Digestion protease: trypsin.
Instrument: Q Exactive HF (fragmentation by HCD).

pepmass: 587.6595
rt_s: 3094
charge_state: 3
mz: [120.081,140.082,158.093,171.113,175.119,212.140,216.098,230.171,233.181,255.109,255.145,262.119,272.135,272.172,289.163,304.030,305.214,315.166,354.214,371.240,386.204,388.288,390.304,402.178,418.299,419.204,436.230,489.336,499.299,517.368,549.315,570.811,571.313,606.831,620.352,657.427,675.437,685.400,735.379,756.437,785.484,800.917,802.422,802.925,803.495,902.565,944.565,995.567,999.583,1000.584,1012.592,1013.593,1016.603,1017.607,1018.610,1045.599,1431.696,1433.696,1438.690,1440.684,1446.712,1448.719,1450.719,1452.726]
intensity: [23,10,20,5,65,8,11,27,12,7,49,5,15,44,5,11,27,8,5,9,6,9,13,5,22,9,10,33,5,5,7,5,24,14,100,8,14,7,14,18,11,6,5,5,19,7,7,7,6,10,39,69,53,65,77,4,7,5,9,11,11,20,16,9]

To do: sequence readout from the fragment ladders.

For precursor m/z 587.6595 and charge 3+: neutral mass 1759.957 Da.

The y-ion series, read from the C-terminus, with a start of 19.018 (water plus a proton):
y1 175.119: +156.101 = R
y2 289.163: +114.044 = N
y3 436.230: +147.067 = F
y4 549.315: +113.085 = L/I
y5 620.352: +71.037 = A
y6 735.379: +115.027 = D
How far from the last y ion to MH+? 1025.58 = residues not identified by this step

Together the steps give <gap 1025.58>DALFNR, with each open stretch written as its mass. L = Leu or Ile.

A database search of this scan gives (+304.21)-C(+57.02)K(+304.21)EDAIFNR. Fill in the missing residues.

(+304.21)-C(+57.02)K(+304.21)E accounts for the 1025.58 gap (calc. 1025.582).
Peptide mass: 1759.954 Da (calculated).

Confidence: 99%
Peak identities: imm(F) at 120.081; y1-NH3 at 158.093; y1 at 175.119; y2-NH3 at 272.135; y2 at 289.163; cleaved tag at 305.214; y3-NH3 at 419.204; y3 at 436.230; y4 at 549.315; b4^2 at 571.313; b5^2 at 606.831; y5 at 620.352; y6 at 735.379
Further peaks fit a co-eluting peptide: (+304.21)-LAVSQVPR (2+, m/z 587.37): y2 at 272.172; y3 at 371.240; b2 at 489.336; y4 at 499.299; b4 at 675.437; y6 at 685.400; y7 at 756.437; b5 at 803.495; b6 at 902.565